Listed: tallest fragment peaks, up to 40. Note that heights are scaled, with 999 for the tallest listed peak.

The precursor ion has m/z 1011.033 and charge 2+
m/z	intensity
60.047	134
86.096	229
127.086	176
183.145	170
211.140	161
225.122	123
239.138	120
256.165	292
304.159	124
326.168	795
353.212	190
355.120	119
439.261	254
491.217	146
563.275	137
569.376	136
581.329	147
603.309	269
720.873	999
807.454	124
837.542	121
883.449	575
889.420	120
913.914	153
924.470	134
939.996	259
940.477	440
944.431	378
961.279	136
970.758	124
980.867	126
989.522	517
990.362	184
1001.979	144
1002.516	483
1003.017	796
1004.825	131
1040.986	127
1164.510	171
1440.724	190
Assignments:
y2: 304.159
y5: 603.309
y8: 944.431
y13: 1440.724
y13++: 720.873
y16++: 883.449
y17++: 939.996
b2: 256.165
b3: 353.212
b5: 581.329
precursor-NH3++: 1002.516
internal PID: 326.168
imm(L/I): 86.096
precursor-NH3++ isotope: 1003.017
Rank 1: (+43.01)-VLPIDPSAIKPEDIGEER (prob. 0.40)
Precursor neutral mass: 2020.051 Da

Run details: Organism of origin: Haloferax mediterranei ATCC 33500. Sample conditions: strain: R-4 (ATCC 33500); material: membrane fraction (detergent micelles); genotype: wild type; treatment: anaerobic with 50 mM nitrate (denitrifying); time: 6 days anaerobic incubation; medium: 20% salt water with 0.5% yeast extract; extract: Triton X-100 solubilised membrane proteins; method: reversed-phase peptide LC, positive ESI QTOF, Auto MS/MS. The digestion used trypsin. Note that fragmentation was by CID.